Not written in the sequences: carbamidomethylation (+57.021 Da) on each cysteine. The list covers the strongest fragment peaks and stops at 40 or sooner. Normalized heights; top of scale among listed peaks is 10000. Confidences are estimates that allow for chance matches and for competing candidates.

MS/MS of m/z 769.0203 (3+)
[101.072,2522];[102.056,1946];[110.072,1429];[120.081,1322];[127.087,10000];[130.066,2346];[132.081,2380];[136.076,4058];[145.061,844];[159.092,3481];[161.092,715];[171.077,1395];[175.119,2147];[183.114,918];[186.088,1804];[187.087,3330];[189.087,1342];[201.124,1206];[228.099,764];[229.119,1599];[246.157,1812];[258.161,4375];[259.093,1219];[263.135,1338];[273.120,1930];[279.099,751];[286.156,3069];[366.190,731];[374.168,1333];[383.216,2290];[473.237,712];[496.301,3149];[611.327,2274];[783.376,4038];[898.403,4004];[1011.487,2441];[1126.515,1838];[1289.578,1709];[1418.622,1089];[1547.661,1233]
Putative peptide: VWTSGQVEEYDLDGDDIHAR
Probability: 99%
Mods: none
Precursor mass error: +4.2 ppm
Organism: Equus caballus
Neutral mass: 2304.039 Da
Labelled peaks: y1 = 175.119; y2 = 246.157; y3 = 383.216; y4 = 496.301; y5 = 611.327; y7 = 783.376; y8 = 898.403; y9 = 1011.487; y10 = 1126.515; y11 = 1289.578; y12 = 1418.622; y13 = 1547.661; b2 = 286.156; y3-NH3 = 366.190; a2 = 258.161; internal SG = 145.061; internal TS-CO = 161.092; internal TS-H2O = 171.077; internal GQ = 186.088; internal TS = 189.087; internal VE-CO = 201.124; internal VE = 229.119; internal EE = 259.093; internal SGQ = 273.120; internal YD = 279.099; internal TSGQ = 374.168; immonium Q = 101.072; immonium E = 102.056; immonium H = 110.072; immonium Y = 136.076; immonium W = 159.092

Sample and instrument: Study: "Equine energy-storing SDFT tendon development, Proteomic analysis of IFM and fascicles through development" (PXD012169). The material is from Equus caballus. The sample: material: superficial digital flexor tendon interfascicular matrix; time: 0 days (not weight-bearing). Proteins were proteolysed with trypsin. For these measurements the instrument was Q Exactive.